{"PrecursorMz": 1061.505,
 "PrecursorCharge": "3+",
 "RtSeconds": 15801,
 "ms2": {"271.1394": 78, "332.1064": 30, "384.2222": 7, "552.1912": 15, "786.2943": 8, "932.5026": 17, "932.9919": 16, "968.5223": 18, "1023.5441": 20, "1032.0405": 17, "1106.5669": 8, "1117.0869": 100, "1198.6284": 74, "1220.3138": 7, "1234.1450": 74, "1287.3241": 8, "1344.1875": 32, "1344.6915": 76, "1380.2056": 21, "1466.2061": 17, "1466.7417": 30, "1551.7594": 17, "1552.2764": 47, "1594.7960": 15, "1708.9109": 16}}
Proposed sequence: DTDYGYAYGLQAGVIQDITDKASVELGYR via the M+1 peak
ID confidence: 40%
Precursor neutral mass: 3181.493 Da (M+1 peak)
Peak assignments:
ion	m/z
b3	332.1064
b5	552.1912
b7	786.2943
y17²⁺	932.5026
y19-NH3²⁺	1023.5441
y19²⁺	1032.0405
y21²⁺	1117.0869
y22²⁺	1198.6284
y23²⁺	1234.1450
y25²⁺	1344.1875
y25²⁺ 13C	1344.6915
y13	1466.7417
y14	1594.7960

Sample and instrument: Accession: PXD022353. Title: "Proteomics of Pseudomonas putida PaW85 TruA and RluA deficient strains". Organism(s): Pseudomonas putida KT2440. Experimental condition: strain: PaW85 (KT2440 isogenic); material: whole cells; genotype: truA deletion; medium: M9 glucose + casamino acids; time: mid-log phase. The peptides come from proteins digested with trypsin. The experiment used LTQ Orbitrap XL as its mass spectrometer.